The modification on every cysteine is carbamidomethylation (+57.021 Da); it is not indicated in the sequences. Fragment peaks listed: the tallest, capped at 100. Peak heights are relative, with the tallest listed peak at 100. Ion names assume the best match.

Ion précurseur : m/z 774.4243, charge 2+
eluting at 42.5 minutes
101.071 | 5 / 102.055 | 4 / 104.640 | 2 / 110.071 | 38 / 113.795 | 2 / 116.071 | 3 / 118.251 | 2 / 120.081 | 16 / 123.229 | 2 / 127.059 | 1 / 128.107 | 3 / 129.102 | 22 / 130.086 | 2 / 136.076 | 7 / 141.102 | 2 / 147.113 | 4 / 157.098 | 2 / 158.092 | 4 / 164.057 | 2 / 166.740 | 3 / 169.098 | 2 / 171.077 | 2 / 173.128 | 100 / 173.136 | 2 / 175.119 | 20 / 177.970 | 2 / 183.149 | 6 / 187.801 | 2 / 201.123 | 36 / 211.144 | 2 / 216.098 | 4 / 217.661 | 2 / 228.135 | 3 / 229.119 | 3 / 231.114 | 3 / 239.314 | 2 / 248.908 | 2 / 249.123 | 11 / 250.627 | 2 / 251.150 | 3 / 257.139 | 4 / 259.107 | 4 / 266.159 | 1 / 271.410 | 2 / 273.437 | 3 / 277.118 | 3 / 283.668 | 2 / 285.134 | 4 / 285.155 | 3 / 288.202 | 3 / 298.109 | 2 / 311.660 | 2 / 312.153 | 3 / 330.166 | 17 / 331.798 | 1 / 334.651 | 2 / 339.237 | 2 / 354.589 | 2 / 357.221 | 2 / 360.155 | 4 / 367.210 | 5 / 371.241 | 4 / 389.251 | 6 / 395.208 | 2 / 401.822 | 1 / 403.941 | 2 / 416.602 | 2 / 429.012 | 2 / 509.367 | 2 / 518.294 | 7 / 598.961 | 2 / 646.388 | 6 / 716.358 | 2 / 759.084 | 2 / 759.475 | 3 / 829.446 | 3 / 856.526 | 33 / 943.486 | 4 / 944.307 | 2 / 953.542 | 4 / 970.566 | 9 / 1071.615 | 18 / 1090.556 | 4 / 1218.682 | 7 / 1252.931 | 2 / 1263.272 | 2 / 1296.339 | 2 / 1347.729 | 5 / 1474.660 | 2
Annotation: 173.128 a2 | 201.123 b2 | 856.526 y7 | 175.119 y1 | 1071.615 y9 | 330.166 b3 | 120.081 immonium F | 249.123 internal FT | 970.566 y8 | 1218.682 y10 | 518.294 y4 | 389.251 y3 | 646.388 y5 | 183.149 internal PL-CO | 1347.729 y11 | 953.542 y8-NH3 | 102.055 immonium E | 371.241 y3-H2O | 158.092 y1-NH3 | 216.098 internal TN | 288.202 y2 | 277.118 internal Q[Deamidated]F | 229.119 internal VQ[Deamidated] | 231.114 internal FT-H2O | 312.153 b3-H2O | 759.475 y6 | 211.144 internal PL | 339.237 internal PLK
Interpretation: TVQ[Deamidated]FTNPLKETLR
Assignment confidence: firm
Modifications: deamidation on Q3
Formula: C69H114N18O22
Calculated mass: 1546.8355 Da
Cleavages seen: 11 of 12
Precursor neutral mass: 1546.834 Da
Order not shown by the fragments: T1-V2

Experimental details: Sample origin: Homo sapiens. Recorded for this sample: clinical group: histologically normal; time: adult; material: B cells; extract: basic reversed-phase peptide fractionation; method: basic reversed-phase fractionation, LTQ Orbitrap Velos; fraction: 09. The peptide ions were fragmented by HCD.